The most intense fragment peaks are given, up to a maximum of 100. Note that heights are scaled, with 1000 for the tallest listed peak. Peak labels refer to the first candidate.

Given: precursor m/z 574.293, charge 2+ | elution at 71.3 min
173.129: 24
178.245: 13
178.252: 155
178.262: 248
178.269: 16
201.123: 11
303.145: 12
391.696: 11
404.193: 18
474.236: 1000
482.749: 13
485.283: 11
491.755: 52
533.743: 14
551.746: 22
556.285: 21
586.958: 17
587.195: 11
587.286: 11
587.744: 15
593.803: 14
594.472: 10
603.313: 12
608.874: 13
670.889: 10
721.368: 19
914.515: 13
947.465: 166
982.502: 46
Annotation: 303.15 -> y2 +HF | 404.19 -> y3 +T | 721.37 -> y6 +FGI | 947.47 -> y8 +PE | 474.24 -> y8 2+ | 201.12 -> b2 +SL | 982.50 -> b9 | 491.76 -> b9 2+ | 482.75 -> b9-H2O 2+ | 173.13 -> a2
Top candidate: SLPEFGITHF [almost certain, 99%]
Mods: none; Theoretical neutral mass: 1146.5710 Da; Matched intensity: 68%; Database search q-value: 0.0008; From protein: Fermitin family homolog 2 (FERMT2, Q96AC1); Taxon: Homo sapiens; Residues the ladder does not order: S1-L2, P3-E4, F5-I7

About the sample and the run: Origin (species): Homo sapiens. Conditions of this sample: material: brain tumor tissue; clinical group: medulloblastoma; extract: HLA class I immunoprecipitation (W6/32). These peptides were analyzed without prior protease digestion. Measured on Orbitrap Fusion Lumos (CID).